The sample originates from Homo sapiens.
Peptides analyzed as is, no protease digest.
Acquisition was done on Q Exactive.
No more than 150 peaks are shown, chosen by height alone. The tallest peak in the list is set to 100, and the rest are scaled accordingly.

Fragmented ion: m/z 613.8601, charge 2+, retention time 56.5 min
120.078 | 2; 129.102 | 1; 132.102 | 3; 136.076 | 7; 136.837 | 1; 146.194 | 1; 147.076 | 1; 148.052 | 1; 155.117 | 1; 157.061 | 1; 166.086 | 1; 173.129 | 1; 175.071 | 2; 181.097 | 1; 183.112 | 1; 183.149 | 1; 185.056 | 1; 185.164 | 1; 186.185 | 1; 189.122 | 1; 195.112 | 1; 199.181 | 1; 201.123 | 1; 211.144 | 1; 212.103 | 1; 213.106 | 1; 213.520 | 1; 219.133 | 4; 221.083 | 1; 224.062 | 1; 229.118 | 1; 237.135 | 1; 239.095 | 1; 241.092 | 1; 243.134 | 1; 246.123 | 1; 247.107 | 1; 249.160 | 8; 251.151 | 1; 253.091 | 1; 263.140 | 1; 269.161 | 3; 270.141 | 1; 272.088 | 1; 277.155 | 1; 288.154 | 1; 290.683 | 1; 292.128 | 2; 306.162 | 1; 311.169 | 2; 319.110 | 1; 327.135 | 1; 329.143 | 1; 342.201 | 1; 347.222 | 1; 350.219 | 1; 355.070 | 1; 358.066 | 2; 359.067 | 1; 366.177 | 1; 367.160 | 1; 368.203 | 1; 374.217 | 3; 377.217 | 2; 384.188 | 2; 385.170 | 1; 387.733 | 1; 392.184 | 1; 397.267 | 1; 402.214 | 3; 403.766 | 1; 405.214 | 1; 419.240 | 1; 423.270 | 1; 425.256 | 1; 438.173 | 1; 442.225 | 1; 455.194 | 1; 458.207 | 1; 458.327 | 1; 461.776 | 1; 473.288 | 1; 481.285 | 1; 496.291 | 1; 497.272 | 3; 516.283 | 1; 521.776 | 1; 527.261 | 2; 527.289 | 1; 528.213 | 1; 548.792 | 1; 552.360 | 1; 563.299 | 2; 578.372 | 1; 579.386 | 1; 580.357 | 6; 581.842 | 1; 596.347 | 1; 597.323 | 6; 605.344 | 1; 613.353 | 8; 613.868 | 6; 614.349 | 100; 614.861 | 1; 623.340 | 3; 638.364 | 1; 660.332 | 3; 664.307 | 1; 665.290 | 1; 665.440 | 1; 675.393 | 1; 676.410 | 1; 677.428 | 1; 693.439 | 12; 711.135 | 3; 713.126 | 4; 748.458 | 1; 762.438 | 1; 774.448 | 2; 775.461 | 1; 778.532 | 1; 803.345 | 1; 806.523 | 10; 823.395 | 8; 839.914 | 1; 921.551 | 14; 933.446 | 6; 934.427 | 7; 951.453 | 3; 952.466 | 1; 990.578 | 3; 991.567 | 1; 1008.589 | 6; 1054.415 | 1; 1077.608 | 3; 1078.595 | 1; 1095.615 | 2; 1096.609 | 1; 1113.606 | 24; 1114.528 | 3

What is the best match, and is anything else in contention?
NPRIVLLDSSL, almost certain

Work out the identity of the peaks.
132.102 y1, 201.123 y2-H2O, 212.103 b2, 213.106 b2 isotope, 219.133 y2, 288.154 y3-H2O, 290.683 b5++, 306.162 y3, 342.201 LLD internal, 347.222 b6++, 368.203 b3, 403.766 b7++, 481.285 b4, 552.360 a5, 580.357 b5, 605.344 precursor-NH3++, 665.440 a6, 676.410 b6-NH3, 693.439 b6, 778.532 a7, 806.523 b7, 921.551 b8, 990.578 b9-H2O, 1008.589 b9, 1077.608 b10-H2O, 1078.595 b10-NH3, 1095.615 b10, 1096.609 b10 isotope

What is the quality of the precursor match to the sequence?
Using the theoretical m/z of 613.8588, one obtains an error of +2.1 ppm.